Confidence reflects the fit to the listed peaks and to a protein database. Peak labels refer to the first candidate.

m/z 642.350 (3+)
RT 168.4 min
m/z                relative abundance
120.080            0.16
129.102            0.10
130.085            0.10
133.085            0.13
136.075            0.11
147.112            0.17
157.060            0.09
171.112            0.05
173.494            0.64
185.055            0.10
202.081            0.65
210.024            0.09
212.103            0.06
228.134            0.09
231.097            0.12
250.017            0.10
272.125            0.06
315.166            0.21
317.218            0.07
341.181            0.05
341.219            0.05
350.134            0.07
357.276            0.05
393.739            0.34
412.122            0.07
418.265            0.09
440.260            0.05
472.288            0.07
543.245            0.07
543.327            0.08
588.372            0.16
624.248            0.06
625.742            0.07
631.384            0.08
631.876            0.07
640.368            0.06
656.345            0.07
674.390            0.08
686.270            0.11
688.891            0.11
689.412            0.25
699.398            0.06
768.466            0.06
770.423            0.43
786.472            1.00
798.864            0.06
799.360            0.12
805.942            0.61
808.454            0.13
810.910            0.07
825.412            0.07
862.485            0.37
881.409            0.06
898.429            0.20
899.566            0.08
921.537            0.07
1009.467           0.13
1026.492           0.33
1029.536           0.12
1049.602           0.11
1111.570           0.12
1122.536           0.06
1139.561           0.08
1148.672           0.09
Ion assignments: 129.102 (y1-H2O), 130.085 (y1-NH3), 136.075 (Y immonium), 147.112 (y1), 171.112 (internal GL), 185.055 (b2-NH3), 202.081 (b2), 228.134 (internal NL), 315.166 (b3), 317.218 (y3), 341.219 (internal IVQ), 393.739 (y8(2+)), 418.265 (y4), 588.372 (y6), 686.270 (b6), 688.891 (y13(2+)), 689.412 (y7), 768.466 (y8-H2O), 770.423 (y14(2+)), 786.472 (y8), 799.360 (b7), 805.942 (y15(2+)), 862.485 (y16(2+)), 881.409 (b8-NH3), 898.429 (b8), 899.566 (y9), 1009.467 (b9-NH3), 1026.492 (b9), 1111.570 (a10), 1122.536 (b10-NH3), 1139.561 (b10)
Candidates, best first:
- SNLAYDIVQLPTGLTGIK, carrying a sodium ion in place of a proton (+21.982 Da) at an undetermined site (confidence 90%)
Species: Mus musculus; Precursor neutral mass: 1924.028 Da

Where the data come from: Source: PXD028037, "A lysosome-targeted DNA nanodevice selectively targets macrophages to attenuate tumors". The sample was sourced from Mus musculus. Proteins were cut into peptides with trypsin. Measured on Orbitrap Fusion Lumos (HCD).